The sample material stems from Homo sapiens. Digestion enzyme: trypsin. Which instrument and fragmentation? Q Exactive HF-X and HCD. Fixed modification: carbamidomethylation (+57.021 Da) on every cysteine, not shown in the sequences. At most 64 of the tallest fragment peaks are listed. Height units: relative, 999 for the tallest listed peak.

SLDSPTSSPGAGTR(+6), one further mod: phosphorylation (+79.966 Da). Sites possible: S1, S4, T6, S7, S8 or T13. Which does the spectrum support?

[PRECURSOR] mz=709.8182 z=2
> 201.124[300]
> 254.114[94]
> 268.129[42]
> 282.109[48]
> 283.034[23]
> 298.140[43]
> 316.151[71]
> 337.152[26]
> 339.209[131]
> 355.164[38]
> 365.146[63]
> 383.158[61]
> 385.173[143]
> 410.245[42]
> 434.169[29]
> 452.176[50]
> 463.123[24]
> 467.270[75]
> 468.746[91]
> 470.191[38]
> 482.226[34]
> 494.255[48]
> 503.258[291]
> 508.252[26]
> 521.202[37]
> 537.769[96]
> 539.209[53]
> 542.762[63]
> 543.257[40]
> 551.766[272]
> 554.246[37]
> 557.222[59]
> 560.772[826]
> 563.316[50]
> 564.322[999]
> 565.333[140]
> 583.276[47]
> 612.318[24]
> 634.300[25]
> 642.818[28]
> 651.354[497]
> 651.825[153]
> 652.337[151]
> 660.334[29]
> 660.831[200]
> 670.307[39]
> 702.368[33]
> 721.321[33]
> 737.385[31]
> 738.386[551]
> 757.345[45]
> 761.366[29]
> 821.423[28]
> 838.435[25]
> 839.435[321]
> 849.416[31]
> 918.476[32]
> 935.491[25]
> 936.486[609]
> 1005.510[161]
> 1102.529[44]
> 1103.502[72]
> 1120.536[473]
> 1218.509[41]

A modification at S4 accounts for y10(2+) at 468.746, y9 at 839.435 and y10 at 936.486, whereas one at T6 does not. The evidence from b2 at 201.124, b3 at 316.151 and y12 at 1218.509 fits S4 and not S1. A modification at S4 accounts for y8 at 738.386, y9 at 839.435 and y10 at 936.486, whereas one at S7 does not. The site turns out to be S4: SLDS(ph)PTSSPGAGTR(+6).

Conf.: 0.99
Peak labels: 201.12 -> b2; 283.03 -> internal DS(ph); 298.14 -> b3-H2O; 316.15 -> b3; 339.21 -> y3; 385.17 -> b4-H3PO4; 410.25 -> y4; 467.27 -> y5; 468.75 -> y10(2+); 482.23 -> b5-H3PO4; 503.26 -> y11-H3PO4(2+); 560.77 -> y12-H3PO4(2+); 564.32 -> y6; 583.28 -> b6-H3PO4; 651.35 -> y7; 660.83 -> parent-H3PO4(2+); 670.31 -> b7-H3PO4; 738.39 -> y8; 757.35 -> b8-H3PO4; 821.42 -> y9-H2O; 839.44 -> y9; 918.48 -> y10-H2O; 936.49 -> y10; 1005.51 -> y11-H3PO4; 1120.54 -> y12-H3PO4; 1218.51 -> y12